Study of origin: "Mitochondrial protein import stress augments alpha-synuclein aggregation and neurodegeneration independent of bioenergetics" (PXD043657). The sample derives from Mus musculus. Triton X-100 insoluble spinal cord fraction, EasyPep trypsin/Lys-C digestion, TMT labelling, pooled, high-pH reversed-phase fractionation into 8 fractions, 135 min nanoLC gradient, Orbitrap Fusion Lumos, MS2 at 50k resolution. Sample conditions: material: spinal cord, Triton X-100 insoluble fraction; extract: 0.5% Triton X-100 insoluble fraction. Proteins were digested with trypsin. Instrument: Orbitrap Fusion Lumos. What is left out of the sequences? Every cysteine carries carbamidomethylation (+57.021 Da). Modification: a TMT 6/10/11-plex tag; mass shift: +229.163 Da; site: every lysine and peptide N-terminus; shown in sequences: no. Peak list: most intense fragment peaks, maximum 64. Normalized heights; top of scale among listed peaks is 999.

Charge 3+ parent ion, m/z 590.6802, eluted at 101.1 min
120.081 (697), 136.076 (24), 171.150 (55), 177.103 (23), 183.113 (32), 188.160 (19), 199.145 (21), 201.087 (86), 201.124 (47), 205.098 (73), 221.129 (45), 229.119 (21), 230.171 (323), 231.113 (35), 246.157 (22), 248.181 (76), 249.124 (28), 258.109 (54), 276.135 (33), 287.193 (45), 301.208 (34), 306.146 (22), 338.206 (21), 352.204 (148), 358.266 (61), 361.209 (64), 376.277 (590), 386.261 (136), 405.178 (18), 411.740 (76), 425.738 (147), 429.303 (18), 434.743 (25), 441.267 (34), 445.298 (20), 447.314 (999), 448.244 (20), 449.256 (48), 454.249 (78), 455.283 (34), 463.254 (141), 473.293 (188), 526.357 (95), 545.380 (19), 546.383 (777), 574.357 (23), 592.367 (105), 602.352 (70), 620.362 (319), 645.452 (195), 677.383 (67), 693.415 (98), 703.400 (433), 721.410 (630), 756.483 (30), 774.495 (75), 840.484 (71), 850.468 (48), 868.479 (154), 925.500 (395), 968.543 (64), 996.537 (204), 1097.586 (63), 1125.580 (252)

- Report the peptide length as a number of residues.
  Residue count: 13.

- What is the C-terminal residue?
  Lysine, written K.

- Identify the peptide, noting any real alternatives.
  GVSFTFGAEVVAK
Confidence in the match: 0.99

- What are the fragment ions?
  120.081 [Imm-F], 171.150 [internal VV-CO], 177.103 [internal FG-CO], 199.145 [internal VV], 201.087 [internal AE], 201.124 [internal EV-CO], 205.098 [internal FG], 221.129 [internal FT-CO], 229.119 [internal EV], 230.171 [tag ion], 231.113 [internal FT-H2O], 249.124 [internal FT], 258.109 [internal GAE], 276.135 [internal FGA], 287.193 [b1], 306.146 [internal TFG], 358.266 [a2], 376.277 [y1], 386.261 [b2], 405.178 [internal FGAE], 429.303 [y2-H2O], 445.298 [a3], 447.314 [y2], 455.283 [b3-H2O], 473.293 [b3], 546.383 [y3], 592.367 [a4], 602.352 [b4-H2O], 620.362 [b4], 645.452 [y4], 693.415 [a5], 703.400 [b5-H2O], 721.410 [b5], 756.483 [y5-H2O], 774.495 [y5], 840.484 [a6], 850.468 [b6-H2O], 868.479 [b6], 925.500 [b7], 968.543 [a8], 996.537 [b8], 1097.586 [a9], 1125.580 [b9]

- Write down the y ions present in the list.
  y1, y2, y3, y4 and y5.

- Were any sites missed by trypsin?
  Count: 0.

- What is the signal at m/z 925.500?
  m/z 925.500 is b7: the first 7 residues (GVSFTFG), charge 1+.